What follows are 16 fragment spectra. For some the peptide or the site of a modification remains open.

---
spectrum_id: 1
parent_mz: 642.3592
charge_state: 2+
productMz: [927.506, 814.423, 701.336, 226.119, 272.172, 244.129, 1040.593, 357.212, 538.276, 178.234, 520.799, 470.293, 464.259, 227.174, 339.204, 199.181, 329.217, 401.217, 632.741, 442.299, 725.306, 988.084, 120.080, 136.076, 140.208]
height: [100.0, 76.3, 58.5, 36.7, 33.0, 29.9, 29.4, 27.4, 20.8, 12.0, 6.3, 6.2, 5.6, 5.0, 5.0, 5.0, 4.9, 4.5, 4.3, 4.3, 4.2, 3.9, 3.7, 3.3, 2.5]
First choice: not identified

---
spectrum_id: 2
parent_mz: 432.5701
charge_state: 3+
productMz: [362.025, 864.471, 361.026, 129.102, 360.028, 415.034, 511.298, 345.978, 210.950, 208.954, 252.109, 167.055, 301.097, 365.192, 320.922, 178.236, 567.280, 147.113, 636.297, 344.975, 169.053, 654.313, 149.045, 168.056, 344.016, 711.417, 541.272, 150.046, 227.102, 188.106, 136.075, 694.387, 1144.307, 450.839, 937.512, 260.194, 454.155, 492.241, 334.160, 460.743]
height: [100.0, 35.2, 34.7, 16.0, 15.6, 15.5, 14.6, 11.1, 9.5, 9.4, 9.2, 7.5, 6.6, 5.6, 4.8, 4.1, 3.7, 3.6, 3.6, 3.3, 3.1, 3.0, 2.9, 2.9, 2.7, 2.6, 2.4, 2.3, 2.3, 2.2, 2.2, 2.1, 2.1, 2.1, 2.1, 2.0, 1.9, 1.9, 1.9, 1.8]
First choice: ETKPESINHIK
Estimated confidence: highly likely, 90%
Residues the ladder does not order: E1-K3, P4-E5, S6-I7, N8-H9
Marked peaks:
129.10,y1-18
147.11,y1
260.19,y2
460.74,y8-17^2
511.30,y4
567.28,b5-18
654.31,b6-18
694.39,y6-17
711.42,y6
937.51,y8

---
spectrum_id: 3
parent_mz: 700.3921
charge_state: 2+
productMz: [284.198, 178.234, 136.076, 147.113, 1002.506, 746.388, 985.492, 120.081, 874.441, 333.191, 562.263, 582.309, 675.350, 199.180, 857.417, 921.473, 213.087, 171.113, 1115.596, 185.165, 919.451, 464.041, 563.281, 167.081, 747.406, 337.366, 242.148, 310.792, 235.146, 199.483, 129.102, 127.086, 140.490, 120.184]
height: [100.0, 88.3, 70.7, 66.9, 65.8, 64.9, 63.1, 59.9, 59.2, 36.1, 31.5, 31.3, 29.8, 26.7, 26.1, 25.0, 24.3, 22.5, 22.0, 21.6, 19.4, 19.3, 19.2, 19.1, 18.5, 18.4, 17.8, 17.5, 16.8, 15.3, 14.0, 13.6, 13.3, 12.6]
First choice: no peptide assigned

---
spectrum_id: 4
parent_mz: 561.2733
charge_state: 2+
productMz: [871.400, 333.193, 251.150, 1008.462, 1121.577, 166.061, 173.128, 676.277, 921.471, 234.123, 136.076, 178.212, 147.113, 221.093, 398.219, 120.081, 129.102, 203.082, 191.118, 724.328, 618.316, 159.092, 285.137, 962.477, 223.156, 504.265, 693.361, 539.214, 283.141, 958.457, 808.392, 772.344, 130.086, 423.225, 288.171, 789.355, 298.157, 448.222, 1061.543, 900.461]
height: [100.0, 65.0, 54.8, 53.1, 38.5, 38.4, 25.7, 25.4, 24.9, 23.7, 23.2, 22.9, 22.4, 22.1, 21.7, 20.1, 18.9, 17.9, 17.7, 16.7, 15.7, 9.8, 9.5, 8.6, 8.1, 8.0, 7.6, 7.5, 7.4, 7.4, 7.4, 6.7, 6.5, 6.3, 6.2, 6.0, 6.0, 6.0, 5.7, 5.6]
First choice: IHFFEDWK
Estimated confidence: highly likely, 95%
Residues the ladder does not order: F4-E5
Marked peaks:
120.08,imm F
129.10,y1-18
130.09,y1-17
147.11,y1
159.09,imm W
223.16,a2
251.15,b2
285.14,internal-HF
333.19,y2
398.22,b3
448.22,y3
539.21,internal-FFED
724.33,y5
789.36,b6
871.40,y6
1008.46,y7

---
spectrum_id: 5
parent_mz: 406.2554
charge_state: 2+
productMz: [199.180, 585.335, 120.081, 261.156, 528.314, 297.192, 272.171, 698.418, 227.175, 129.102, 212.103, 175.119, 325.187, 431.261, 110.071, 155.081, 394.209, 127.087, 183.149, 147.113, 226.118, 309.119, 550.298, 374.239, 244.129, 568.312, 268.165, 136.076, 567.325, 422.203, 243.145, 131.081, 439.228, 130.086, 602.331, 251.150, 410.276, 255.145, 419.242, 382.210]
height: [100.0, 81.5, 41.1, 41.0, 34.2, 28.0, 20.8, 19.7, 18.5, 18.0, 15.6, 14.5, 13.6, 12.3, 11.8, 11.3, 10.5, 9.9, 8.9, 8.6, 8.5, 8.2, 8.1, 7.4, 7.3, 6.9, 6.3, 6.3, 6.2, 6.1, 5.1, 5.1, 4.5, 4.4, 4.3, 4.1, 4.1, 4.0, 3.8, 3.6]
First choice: LLGPGLNK
Estimated confidence: almost certain, 99%
Residues the ladder does not order: none
Marked peaks:
127.09,internal-GP-28
129.10,y1-18
130.09,y1-17
147.11,y1
155.08,internal-GP
199.18,a2
212.10,internal-GPG
227.18,b2
243.15,y2-18
244.13,y2-17
261.16,y2
268.17,internal-LGP
325.19,internal-LGPG
374.24,y3
382.21,internal-PGLN
431.26,y4
528.31,y5
568.31,y6-17
585.34,y6
698.42,y7

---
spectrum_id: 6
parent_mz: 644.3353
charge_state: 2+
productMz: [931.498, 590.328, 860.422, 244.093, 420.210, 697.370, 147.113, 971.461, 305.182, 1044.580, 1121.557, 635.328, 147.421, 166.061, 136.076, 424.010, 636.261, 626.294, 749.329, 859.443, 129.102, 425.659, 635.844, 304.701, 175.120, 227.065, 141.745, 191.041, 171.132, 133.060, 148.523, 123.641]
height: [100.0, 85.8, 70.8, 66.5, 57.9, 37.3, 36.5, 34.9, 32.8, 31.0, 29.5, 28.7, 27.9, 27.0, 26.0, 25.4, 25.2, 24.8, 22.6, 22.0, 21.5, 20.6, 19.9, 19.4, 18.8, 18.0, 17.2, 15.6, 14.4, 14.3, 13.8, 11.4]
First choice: no peptide assigned

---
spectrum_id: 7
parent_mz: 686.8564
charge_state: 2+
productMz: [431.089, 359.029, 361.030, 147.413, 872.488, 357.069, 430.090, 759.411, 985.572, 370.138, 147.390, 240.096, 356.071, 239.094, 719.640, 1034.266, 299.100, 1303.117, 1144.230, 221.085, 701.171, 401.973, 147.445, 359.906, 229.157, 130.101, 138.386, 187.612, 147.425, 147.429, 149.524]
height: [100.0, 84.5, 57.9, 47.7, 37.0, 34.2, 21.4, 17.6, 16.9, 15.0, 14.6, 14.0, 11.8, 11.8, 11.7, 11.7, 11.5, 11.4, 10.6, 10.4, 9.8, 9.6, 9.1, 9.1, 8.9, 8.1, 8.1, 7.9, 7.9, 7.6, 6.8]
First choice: DNSALLGNEKPSK
Estimated confidence: highly likely, 90%
Residues the ladder does not order: D1-A4, G7-K13
Marked peaks:
299.10,b3-18
370.14,b4-18
759.41,y7
872.49,y8
985.57,y9

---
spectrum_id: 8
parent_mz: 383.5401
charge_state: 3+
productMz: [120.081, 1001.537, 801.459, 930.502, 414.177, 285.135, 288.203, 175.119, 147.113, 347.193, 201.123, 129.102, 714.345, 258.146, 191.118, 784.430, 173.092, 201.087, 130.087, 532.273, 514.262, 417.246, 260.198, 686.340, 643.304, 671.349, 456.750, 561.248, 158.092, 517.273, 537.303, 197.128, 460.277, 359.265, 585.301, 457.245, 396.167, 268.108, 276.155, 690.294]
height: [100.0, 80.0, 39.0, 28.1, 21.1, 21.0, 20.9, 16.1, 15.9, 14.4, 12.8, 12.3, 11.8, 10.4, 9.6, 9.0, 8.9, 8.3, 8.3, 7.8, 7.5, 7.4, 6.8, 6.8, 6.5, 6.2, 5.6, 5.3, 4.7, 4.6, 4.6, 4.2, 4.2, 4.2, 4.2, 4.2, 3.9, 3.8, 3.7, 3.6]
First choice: FAELRDELR
Estimated confidence: almost certain, 99%
Residues the ladder does not order: L4-R5
Marked peaks:
120.08,imm F
158.09,y1-17
173.09,internal-AE-28
175.12,y1
191.12,a2
201.09,internal-AE
288.20,y2
417.25,y3
456.75,y7-18^2
457.25,y7-17^2
514.26,y4-18
532.27,y4
671.35,y5-17
784.43,y6-17
801.46,y6
930.50,y7
1001.54,y8

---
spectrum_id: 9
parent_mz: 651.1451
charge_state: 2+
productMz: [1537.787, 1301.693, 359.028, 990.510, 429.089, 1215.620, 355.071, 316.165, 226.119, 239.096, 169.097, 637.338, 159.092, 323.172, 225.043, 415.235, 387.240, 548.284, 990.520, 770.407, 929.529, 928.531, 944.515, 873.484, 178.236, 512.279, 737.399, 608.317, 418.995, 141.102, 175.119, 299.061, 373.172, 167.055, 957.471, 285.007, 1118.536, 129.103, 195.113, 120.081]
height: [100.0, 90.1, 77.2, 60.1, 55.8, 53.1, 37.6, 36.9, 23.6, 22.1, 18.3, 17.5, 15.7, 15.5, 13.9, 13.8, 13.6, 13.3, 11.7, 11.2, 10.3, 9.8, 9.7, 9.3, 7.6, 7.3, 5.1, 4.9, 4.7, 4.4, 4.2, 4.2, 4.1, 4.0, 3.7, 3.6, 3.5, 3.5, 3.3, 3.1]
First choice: unidentified

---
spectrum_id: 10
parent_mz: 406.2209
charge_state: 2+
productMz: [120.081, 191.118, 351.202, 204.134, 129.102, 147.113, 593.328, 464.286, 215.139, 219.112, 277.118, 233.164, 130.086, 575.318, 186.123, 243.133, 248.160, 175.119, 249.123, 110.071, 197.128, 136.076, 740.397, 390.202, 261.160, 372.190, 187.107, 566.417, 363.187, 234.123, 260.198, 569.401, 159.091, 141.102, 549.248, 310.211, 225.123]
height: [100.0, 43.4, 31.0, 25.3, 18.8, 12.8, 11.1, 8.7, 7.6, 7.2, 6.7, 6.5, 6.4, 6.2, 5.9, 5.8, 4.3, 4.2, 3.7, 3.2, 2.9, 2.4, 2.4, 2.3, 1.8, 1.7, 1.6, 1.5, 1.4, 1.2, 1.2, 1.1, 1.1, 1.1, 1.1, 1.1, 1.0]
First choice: AFEIFGK
Estimated confidence: highly likely, 95%
Residues the ladder does not order: none
Marked peaks:
120.08,imm F
129.10,y1-18
130.09,y1-17
147.11,y1
186.12,y2-18
187.11,y2-17
191.12,a2
204.13,y2
215.14,internal-EI-28
219.11,b2
225.12,internal-EI-18
233.16,internal-IF-28
243.13,internal-EI
249.12,internal-FE-28
261.16,internal-IF
277.12,internal-FE
351.20,y3
372.19,internal-FEI-18
390.20,internal-FEI
464.29,y4
575.32,y5-18
593.33,y5
740.40,y6

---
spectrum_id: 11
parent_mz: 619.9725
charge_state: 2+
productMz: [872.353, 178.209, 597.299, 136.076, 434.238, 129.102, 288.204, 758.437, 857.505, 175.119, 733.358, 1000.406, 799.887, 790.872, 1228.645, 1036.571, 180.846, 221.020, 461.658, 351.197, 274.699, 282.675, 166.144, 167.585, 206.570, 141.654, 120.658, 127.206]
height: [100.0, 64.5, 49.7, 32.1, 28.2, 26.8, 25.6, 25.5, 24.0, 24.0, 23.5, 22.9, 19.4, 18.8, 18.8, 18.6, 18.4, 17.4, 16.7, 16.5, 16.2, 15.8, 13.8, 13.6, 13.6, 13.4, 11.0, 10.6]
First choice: unknown

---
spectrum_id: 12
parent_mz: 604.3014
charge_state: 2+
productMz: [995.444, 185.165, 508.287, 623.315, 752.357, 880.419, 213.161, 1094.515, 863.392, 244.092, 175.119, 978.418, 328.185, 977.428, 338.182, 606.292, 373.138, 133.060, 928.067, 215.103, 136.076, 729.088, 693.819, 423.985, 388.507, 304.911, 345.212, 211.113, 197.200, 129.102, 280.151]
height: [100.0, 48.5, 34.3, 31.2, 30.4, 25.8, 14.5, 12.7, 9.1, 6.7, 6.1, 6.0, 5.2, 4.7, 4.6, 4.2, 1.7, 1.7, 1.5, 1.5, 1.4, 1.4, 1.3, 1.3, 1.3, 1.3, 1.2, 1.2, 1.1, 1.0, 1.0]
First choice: VIDDAVYDAAR
Estimated confidence: about even, 60%
Lower-ranked matches: none of these - about even, 40%
Marked peaks:
136.08,imm Y
175.12,y1
185.17,a2
213.16,b2
328.19,b3
863.39,y8-17
880.42,y8
977.43,y9-18
978.42,y9-17
995.44,y9

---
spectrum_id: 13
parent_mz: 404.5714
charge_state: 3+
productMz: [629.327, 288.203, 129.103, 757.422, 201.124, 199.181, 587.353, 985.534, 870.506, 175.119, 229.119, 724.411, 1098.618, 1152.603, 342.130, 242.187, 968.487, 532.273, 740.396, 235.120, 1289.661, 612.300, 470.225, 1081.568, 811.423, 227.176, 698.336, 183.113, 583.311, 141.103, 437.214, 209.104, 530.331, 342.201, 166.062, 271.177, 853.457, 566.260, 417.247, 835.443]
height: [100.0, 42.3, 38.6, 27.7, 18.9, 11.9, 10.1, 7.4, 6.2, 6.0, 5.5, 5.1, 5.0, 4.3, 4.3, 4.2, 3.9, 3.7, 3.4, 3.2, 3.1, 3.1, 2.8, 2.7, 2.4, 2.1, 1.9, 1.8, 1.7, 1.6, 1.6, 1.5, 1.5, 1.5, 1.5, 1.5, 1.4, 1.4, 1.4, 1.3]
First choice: LDDIIGSPIIR
Estimated confidence: about even, 50%
Lower-ranked matches: ISELRVPEIR - less likely, 10%; LDIDIGSPIIR - less likely, 5%; none of these - less likely, 35%
Marked peaks for the leading candidate:
175.12,y1
201.12,a2
229.12,b2
271.18,y2-17
288.20,y2
342.20,internal-DII
811.42,b8
1098.62,y10

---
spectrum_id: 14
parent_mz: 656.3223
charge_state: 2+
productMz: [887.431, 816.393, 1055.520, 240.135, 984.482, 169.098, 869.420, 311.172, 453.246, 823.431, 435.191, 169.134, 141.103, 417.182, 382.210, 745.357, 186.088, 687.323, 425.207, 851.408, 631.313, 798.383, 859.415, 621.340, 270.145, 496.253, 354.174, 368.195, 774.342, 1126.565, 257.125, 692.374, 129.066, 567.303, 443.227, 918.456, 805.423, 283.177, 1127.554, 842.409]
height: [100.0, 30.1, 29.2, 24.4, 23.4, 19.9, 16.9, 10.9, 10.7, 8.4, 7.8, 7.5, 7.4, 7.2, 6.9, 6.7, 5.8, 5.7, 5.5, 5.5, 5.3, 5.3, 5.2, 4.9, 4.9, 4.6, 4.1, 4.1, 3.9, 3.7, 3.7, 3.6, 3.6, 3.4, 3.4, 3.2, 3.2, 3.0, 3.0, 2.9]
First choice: not identified

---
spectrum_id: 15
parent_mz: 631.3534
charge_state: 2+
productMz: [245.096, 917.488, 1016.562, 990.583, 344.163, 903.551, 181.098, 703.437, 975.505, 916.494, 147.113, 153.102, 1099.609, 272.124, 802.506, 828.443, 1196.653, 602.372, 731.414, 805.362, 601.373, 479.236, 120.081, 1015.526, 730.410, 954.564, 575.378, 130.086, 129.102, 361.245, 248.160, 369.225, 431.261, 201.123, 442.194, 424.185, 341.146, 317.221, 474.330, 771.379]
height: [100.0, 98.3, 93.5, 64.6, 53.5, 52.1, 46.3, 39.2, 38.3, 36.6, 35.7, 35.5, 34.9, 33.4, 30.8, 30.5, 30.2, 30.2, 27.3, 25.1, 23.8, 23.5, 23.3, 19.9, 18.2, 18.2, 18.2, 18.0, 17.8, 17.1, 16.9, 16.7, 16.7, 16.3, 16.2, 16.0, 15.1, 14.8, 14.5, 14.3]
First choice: no reliable match

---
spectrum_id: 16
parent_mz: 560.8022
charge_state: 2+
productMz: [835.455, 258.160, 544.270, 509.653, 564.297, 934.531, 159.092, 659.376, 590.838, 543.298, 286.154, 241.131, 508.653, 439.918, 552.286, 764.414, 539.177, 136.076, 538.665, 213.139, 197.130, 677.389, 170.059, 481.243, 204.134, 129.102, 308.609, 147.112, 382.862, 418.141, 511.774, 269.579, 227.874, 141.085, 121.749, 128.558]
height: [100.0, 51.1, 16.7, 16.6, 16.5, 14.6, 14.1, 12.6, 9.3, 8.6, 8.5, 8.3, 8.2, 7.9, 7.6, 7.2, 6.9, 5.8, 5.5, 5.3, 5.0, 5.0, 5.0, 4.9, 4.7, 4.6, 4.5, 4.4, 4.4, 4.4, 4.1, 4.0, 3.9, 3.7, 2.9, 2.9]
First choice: WVASLGSTATK
Estimated confidence: highly likely, 95%
Residues the ladder does not order: G6-T10
Marked peaks:
129.10,y1-18
147.11,y1
159.09,imm W
258.16,a2
286.15,b2
552.29,prec-17^2
564.30,y6
659.38,y7-18
677.39,y7
764.41,y8
835.46,y9
934.53,y10

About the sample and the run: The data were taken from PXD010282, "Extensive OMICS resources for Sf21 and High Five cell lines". The study covers Spodoptera frugiperda and Trichoplusia ni. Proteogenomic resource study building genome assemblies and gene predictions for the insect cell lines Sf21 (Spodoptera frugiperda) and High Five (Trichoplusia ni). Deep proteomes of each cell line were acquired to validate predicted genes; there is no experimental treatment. The proteins were cleaved with trypsin. The software merged each recognised isotope cluster into one peak at charge 1.